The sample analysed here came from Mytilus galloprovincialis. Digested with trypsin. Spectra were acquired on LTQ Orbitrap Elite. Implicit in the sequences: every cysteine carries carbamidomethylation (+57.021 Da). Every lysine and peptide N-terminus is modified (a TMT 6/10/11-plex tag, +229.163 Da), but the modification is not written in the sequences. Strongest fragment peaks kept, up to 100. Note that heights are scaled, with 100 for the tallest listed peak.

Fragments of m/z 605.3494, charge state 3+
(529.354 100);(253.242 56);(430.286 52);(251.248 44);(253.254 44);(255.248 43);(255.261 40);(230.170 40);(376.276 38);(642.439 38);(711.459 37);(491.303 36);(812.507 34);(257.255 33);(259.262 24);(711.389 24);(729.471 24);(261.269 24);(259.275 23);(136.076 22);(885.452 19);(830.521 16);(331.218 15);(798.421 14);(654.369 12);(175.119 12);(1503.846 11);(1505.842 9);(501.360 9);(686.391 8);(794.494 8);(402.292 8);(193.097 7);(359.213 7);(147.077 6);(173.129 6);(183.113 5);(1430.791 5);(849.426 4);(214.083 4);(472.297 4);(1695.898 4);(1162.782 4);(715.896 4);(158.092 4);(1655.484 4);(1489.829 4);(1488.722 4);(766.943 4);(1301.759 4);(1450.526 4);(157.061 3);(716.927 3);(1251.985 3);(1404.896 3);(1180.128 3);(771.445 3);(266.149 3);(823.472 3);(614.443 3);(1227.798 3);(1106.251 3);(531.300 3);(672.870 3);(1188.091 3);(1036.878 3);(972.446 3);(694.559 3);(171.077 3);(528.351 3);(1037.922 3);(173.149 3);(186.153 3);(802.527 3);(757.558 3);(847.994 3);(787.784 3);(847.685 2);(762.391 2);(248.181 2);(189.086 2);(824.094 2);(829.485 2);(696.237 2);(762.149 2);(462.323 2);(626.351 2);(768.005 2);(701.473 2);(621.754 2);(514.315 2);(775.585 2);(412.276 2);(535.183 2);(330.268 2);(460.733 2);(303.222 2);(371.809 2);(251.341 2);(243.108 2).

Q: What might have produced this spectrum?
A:
1. TVVLSTVSSGYDK, 0.99

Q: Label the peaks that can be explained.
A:
136.076 Imm-Y
171.077 internal-ST-H2O
189.086 internal-ST
230.170 whole tag
303.222 a1
331.218 b1
376.276 y1
402.292 a2
412.276 b2-H2O
430.286 b2
491.303 y2
501.360 a3
529.354 b3
614.443 a4
642.439 b4
654.369 y3
701.473 a5
711.389 y4
711.459 b5-H2O
729.471 b5
798.421 y5
802.527 a6
812.507 b6-H2O
830.521 b6
885.452 y6

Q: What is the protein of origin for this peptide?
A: VWFD domain-containing protein (MGAL_10B086551, A0A8B6HLW0), residues 288 to 300; it is shared, with other genes numbering 1.

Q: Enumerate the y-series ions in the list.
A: y1, y2, y3, y4, y5 and y6.

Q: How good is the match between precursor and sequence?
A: A theoretical m/z of 605.3486 puts the error at +1.4 ppm.